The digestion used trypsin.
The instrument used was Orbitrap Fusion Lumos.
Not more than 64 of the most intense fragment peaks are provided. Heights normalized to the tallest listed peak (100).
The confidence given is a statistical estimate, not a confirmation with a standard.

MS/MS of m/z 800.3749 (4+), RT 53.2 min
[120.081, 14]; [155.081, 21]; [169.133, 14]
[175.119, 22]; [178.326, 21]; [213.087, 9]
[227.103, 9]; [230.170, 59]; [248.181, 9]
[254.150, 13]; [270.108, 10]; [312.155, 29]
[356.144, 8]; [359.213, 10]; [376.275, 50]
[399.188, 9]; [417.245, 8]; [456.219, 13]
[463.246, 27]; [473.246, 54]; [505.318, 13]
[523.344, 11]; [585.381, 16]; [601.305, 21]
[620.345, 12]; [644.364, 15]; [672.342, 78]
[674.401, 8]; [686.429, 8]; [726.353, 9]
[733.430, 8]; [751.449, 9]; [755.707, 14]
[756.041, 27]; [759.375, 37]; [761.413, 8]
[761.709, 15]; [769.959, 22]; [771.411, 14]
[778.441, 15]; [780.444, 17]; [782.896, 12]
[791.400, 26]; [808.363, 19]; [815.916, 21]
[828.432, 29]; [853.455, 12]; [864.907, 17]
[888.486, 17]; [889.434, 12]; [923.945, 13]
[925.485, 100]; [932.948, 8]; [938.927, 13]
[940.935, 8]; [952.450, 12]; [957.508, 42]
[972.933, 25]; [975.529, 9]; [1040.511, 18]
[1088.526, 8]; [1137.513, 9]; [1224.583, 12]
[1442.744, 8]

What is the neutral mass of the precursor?
Multiplying (m/z − 1.00728) by 4 gives a neutral mass of 3197.470 Da.

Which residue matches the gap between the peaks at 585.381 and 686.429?
A residue mass of 101.048, that of threonine (T), matches the observed gap of 101.048.

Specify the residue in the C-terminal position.
Residue: arginine (R).

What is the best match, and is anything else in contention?
(+229.16)-ELLTSDS(+79.97)PPHNDIM(+15.99)SPVDPGVAQPNSR (strong, 85%)

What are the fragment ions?
y1 175.119, y4 473.246, y5 601.305, y6 672.342, y7 771.411, y8 828.432, y9 925.485, y9++ 463.246, y10 1040.511, b1 359.213, b3 585.381, b4 686.429, b6 888.486, b12++ 808.363, b13++ 864.907, b18++ 1137.513, y4-NH3 456.219, b7-H3PO4 957.508, b12-H3PO4++ 759.375, b13-H3PO4++ 815.916, b14-H3PO4++ 889.434, b15-H3PO4++ 932.948, b15-H2O++ 972.933, b18-H3PO4++ 1088.526, int PG 155.081, int DP 213.087, int PGV 254.150, int DPG 270.108, int PVD 312.155, int SPVD 399.188, cleaved tag 230.170